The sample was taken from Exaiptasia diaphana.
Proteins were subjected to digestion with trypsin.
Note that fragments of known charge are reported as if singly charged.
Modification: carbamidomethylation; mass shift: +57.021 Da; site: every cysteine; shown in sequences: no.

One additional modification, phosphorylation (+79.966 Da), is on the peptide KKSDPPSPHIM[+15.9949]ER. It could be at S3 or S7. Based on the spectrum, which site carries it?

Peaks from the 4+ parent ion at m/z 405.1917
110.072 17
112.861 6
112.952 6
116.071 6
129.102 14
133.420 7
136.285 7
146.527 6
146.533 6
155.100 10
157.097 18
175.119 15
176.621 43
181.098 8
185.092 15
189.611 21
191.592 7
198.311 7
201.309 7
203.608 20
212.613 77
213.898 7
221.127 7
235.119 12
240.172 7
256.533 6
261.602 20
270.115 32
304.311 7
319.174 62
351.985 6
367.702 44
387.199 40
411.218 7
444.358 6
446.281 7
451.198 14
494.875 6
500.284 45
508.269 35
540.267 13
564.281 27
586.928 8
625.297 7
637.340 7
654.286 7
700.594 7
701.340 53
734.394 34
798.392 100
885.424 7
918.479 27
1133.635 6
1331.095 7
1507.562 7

The site is S3: KKS[+79.9663]DPPSPHIM[+15.9949]ER. Modification at S3 explains b4++ at 270.115, y9++ at 540.267 and y7 at 885.424; modification at S7 does not.

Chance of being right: 99%
Fragment annotation:
798.392	y6
701.340	y5
500.284	y4-CH4SO
387.199	y3-CH4SO
508.269	y9-CH4SO++
734.394	y6-CH4SO
270.115	b4++
564.281	y4
918.479	y8-CH4SO
261.602	b4-NH3++
110.072	immonium H
175.119	y1
451.198	y3
129.102	b2++
540.267	y9++
221.127	b4-H3PO4++
240.172	b2-NH3
885.424	y7
637.340	y5-CH4SO